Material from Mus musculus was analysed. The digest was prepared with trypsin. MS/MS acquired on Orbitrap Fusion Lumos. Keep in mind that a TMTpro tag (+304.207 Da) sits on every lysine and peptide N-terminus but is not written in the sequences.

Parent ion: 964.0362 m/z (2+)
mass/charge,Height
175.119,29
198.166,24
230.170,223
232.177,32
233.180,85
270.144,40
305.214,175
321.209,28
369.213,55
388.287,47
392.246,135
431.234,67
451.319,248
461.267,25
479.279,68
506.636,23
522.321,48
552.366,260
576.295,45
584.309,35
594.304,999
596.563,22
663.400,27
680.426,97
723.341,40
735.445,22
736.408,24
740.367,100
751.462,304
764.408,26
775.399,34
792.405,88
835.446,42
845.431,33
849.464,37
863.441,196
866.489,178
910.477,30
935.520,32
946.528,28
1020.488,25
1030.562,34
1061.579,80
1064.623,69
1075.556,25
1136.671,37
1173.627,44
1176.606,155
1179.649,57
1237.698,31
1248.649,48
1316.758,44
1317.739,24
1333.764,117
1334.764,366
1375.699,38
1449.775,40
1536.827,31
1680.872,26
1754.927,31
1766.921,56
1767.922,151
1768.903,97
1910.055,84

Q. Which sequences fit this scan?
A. SSDPTAVVDAQTK (high, 99%)

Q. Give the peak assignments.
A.
270.144	int. PTA
305.214	intact tag
369.213	int. PTAV
392.246	b(1)
451.319	y(1)
461.267	b(2)-H2O
479.279	b(2)
552.366	y(2)
576.295	b(3)-H2O
594.304	b(3)
663.400	y(3)-NH3
680.426	y(3)
751.462	y(4)
764.408	a(5)
792.405	b(5)
835.446	a(6)
845.431	b(6)-H2O
849.464	y(5)-NH3
863.441	b(6)
866.489	y(5)
1061.579	b(8)
1064.623	y(7)
1176.606	b(9)
1333.764	y(10)
1375.699	b(11)

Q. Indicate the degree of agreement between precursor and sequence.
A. Using the theoretical m/z of 964.0350, one obtains an error of +1.2 ppm.

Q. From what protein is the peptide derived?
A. Choline dehydrogenase, mitochondrial (Chdh, Q8BJ64), residues 523 to 535.